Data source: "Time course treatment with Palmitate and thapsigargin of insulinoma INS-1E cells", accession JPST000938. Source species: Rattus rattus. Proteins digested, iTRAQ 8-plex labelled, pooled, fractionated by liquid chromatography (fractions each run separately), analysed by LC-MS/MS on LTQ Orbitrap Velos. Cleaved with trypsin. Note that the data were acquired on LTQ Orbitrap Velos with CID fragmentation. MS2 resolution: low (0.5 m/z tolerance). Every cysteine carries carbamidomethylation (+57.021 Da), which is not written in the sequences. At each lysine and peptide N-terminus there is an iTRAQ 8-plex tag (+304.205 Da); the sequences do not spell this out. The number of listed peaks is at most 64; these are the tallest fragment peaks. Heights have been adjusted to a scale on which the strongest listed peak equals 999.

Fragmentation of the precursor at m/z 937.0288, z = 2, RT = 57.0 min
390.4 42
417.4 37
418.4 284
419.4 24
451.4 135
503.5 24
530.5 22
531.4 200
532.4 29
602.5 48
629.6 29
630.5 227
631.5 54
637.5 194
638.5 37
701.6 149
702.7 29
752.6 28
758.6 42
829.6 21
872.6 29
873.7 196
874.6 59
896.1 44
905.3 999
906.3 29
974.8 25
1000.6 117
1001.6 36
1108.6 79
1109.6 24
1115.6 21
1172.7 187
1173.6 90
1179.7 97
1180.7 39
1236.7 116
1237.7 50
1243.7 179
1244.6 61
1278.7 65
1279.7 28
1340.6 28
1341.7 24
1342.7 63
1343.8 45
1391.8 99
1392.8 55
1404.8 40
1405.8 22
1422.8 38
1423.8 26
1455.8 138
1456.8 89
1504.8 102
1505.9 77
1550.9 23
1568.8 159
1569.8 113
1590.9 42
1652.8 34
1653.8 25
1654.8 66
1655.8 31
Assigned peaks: y1 +K at 451.4, y3 +SV at 637.5, y4 +D at 752.6, y6 +TM[Oxidation] at 1000.6, y7 +D at 1115.6, y8 +G at 1172.7, y9 +A at 1243.7, y10 +V at 1342.7, y11 +L at 1455.8, b1 +I at 418.4, b2 +L at 531.4, b3 +V at 630.5, b4 +A at 701.6, b5 +G at 758.6, b6 +D at 873.7, b7 +T at 974.8, b9 +M[Oxidation]D at 1236.7, b11 +SV at 1422.8, b11-H2O at 1404.8, a1 at 390.4, a2 at 503.5, a3 at 602.5, b1 iso1 at 419.4, b3 iso1 at 631.5, y3 iso1 at 638.5, b4 iso1 at 702.7, b6 iso1 at 874.6, y6 iso1 at 1001.6, y8 iso1 at 1173.6, b9 iso1 at 1237.7, y9 iso1 at 1244.6, y10 iso1 at 1343.8, b11-H2O iso1 at 1405.8, b11 iso1 at 1423.8, y11 iso1 at 1456.8
Putative peptide: ILVAGDTM[Oxidation]DSVK, 0.99
Modified residues: oxidation on M8; Formula: C67[13C]14H141N19[15N]2O26S; Monoisotopic mass: 1872.0488 Da; Mass error: -3.1 ppm; Intensity explained: 56%; Observed mass: 1872.043 Da; Residues the ladder does not order: S10-V11